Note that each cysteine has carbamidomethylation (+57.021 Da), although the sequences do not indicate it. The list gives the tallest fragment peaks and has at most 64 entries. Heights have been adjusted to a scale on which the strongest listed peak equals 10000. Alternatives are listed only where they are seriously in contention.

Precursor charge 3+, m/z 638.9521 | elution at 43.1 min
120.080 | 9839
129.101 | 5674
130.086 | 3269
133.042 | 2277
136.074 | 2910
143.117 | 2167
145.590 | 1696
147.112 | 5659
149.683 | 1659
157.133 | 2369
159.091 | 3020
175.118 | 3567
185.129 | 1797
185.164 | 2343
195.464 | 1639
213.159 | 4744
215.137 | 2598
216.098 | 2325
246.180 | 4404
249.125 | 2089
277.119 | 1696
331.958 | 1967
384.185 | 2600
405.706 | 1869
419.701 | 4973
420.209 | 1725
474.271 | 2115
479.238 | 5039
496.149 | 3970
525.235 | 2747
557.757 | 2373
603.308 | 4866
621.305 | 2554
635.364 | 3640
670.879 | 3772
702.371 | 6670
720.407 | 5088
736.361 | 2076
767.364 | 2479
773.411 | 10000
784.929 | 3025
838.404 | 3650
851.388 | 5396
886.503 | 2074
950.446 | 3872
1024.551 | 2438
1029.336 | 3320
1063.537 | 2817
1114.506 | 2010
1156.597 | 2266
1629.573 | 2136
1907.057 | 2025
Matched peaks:
y1	175.118
y4	474.271
y5	603.308
y6	702.371
y7	773.411
y8	886.503
y13++	767.364
b4	496.149
b8	1029.336
imm F	120.080
imm C(cam)	133.042
Candidates, best first:
1. M(+15.99)SM(+15.99)NPFCEIAVEEAVR - 99%
Modifications: oxidation on M1 and oxidation on M3; Molecular formula: C79H127N21O28S3; Bonds covered: 8 of 15; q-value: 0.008; Observed mass: 1913.834 Da

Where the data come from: The proteins had been digested by trypsin. The fragmentation method was HCD, and the measurements were made on Orbitrap Exploris 480.